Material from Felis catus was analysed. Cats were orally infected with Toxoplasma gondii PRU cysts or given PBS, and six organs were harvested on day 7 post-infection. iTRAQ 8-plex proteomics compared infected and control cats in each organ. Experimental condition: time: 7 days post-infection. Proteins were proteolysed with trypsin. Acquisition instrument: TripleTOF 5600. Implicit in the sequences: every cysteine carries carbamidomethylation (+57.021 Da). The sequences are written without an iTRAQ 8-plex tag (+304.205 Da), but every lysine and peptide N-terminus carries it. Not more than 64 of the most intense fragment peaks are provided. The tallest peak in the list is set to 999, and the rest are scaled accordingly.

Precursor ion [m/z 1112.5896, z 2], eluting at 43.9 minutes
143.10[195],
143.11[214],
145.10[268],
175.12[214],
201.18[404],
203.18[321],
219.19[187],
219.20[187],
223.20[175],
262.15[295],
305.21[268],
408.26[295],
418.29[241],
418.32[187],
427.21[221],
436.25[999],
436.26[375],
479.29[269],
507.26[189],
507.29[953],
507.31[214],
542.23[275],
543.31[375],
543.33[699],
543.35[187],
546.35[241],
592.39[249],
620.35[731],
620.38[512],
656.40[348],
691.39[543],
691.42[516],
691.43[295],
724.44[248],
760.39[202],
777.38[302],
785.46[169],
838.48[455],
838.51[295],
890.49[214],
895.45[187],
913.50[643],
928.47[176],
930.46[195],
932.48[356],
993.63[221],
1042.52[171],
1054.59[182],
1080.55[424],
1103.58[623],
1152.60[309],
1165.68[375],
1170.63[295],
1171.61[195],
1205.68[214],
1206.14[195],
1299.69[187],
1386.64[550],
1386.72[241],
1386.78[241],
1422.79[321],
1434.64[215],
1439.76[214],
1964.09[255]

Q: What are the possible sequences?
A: MALAFSEQEQELPALSR
ID confidence: very high

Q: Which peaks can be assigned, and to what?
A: y1 175.12; y2 262.15; a1 408.26; b1 436.25; a2 479.29; b2 507.29; y5 543.33; a3 592.39; b3 620.38; y6 656.40; b4 691.42; y7 785.46; b5 838.48; y8 913.50; prec-H2O(2+) 1103.58; y10-H2O 1152.60; y10 1170.63

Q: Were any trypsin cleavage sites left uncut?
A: Missed sites: 0.

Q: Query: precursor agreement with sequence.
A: Theoretical m/z 1112.5829; mass error +6.0 ppm.